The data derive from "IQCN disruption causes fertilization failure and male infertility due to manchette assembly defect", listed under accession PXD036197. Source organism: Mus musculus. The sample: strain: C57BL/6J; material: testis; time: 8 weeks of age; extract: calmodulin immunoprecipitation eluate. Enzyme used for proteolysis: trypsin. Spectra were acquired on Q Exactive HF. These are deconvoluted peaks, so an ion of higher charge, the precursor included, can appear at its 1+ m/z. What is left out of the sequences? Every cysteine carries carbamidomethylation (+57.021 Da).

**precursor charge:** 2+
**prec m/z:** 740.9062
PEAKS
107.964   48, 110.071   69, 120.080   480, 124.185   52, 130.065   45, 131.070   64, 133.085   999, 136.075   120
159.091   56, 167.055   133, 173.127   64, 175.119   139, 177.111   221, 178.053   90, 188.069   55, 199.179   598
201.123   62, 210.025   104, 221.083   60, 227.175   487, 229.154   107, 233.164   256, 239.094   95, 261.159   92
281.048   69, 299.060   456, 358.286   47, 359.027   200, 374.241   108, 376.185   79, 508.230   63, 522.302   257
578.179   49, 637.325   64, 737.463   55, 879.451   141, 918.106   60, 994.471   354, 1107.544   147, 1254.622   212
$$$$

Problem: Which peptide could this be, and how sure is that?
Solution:
1. IIFIDEIDSFLR (almost certain, 99%)

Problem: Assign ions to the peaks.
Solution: [(199.18, "a2"), (227.18, "b2"), (120.08, "Imm-F"), (994.47, "y8"), (522.30, "y4"), (233.16, "internal IF-CO"), (1254.62, "y10"), (1107.54, "y9"), (879.45, "y7"), (175.12, "y1"), (374.24, "b3"), (261.16, "internal IF"), (376.19, "internal FID"), (637.33, "y5")]

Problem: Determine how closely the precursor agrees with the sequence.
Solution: From the calculated m/z, 740.9059, an error of +0.3 ppm follows.

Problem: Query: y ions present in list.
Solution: y1, y4, y5, y7, y8, y9 and y10.